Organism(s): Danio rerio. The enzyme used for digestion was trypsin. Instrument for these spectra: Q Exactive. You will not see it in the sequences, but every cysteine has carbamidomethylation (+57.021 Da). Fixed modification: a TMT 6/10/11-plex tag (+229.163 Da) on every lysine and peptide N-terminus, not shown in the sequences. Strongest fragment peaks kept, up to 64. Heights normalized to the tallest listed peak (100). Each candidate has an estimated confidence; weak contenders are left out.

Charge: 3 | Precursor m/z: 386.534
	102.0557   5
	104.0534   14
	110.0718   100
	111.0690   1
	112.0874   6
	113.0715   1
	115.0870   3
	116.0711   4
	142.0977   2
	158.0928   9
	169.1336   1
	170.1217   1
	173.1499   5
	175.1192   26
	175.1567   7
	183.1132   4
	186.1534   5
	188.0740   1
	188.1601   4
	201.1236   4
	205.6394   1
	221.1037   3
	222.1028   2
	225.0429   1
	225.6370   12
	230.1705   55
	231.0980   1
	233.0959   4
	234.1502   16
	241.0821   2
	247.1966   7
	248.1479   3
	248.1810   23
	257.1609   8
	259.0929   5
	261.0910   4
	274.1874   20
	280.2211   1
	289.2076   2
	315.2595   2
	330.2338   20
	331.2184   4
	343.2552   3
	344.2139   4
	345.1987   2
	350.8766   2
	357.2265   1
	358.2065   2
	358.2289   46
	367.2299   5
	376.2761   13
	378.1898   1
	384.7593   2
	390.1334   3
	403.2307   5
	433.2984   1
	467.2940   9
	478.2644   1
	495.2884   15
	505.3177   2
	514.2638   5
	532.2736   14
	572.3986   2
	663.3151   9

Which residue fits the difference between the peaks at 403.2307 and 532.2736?
That is a gap of 129.0429, so it matches glutamate (E) (residue mass 129.0426).

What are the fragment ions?
| m/z | ion |
|---|---|
| 102.0557 | E immonium |
| 104.0534 | M immonium |
| 110.0718 | H immonium |
| 112.0874 | R-NH3 immonium |
| 158.0928 | y1-NH3 |
| 175.1192 | y1 |
| 230.1705 | tag ion |
| 231.0980 | int. EE-CO |
| 233.0959 | int. ME-CO |
| 241.0821 | int. EE-H2O |
| 248.1479 | b2(2+) |
| 257.1609 | y2-NH3 |
| 259.0929 | int. EE |
| 261.0910 | int. ME |
| 274.1874 | y2 |
| 330.2338 | a1 |
| 358.2289 | b1 |
| 378.1898 | b4(2+) |
| 390.1334 | int. MEE |
| 403.2307 | y3 |
| 467.2940 | a2 |
| 478.2644 | b2-NH3 |
| 495.2884 | b2 |
| 514.2638 | y4-H2O |
| 532.2736 | y4 |
| 663.3151 | y5 |

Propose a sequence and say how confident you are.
{"QHMEEVR": "99%"}

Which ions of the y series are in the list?
y1, y2, y3, y4 and y5.

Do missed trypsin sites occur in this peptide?
No missed cleavages.

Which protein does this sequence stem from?
Apolipoprotein A-Ib (apoa1b, A0A0R4IKF0), residues 148 to 154.